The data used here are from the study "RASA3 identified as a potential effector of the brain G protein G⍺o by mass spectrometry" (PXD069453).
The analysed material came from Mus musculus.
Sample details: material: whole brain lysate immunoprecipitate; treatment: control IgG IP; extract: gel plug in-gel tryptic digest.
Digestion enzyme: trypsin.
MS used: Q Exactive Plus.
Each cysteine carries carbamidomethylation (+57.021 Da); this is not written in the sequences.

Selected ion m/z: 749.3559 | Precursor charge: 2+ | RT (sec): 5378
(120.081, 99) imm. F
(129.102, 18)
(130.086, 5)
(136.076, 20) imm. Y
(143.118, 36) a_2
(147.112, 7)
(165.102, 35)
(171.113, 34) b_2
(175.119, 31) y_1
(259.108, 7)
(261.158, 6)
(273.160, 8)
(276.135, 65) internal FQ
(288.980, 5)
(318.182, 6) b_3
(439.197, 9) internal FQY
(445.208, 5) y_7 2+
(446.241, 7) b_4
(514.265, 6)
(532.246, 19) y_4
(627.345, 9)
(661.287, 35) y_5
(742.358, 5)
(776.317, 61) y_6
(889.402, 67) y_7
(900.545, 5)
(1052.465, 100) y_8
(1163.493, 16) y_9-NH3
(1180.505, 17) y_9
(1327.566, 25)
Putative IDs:
* AVFQYIDENQDR - 90%
Modified residues: none
Explained intensity: 82%
Bond coverage: 8 of 11
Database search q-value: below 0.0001
Stretches of unproven order: A1-V2, N9-D11